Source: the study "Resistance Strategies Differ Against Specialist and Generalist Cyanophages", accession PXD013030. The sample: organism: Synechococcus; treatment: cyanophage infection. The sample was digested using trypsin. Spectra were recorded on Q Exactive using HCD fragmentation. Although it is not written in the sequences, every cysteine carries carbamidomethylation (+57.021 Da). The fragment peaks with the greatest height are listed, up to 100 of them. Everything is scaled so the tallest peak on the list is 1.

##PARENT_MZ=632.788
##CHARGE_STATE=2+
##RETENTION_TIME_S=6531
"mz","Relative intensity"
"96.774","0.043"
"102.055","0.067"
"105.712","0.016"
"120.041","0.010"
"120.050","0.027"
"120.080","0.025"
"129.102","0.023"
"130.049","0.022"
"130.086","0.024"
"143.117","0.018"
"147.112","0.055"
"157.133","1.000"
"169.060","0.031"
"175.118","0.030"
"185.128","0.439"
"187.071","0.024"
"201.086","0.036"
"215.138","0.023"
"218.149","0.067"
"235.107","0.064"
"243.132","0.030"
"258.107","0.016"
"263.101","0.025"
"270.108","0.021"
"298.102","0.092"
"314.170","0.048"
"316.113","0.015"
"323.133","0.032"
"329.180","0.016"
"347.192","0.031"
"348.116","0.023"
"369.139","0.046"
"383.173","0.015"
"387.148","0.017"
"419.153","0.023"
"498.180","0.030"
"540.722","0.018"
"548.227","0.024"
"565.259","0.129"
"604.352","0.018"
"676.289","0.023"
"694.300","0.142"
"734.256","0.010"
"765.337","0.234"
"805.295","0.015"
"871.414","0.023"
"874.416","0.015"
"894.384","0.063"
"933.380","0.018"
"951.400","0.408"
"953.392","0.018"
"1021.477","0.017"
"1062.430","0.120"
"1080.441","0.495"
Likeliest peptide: AIEGEAEW(diox)EAK (0.45) / ALEGEAEW(diox)EAK (0.45)
Precursor neutral mass: 1263.561 Da
Ions assigned (best match):
102.06	imm. E
129.10	y1-H2O
130.09	y1-NH3
147.11	y1
157.13	a2
169.06	int(EG-H2O)
185.13	b2
187.07	int(EG)
201.09	int(EA)
215.14	int(IE-CO)
218.15	y2
243.13	int(IE)
258.11	int(GEA)
298.10	int(EGE-H2O)
314.17	b3
316.11	int(EGE)
329.18	y3-H2O
347.19	y3
348.12	int(EW(diox))
383.17	y6++
387.15	int(EGEA)
419.15	int(AEW(diox))
540.72	y9++
548.23	y4-NH3
565.26	y4
676.29	y5-H2O
694.30	y5
765.34	y6
894.38	y7
951.40	y8
1062.43	y9-H2O
1080.44	y9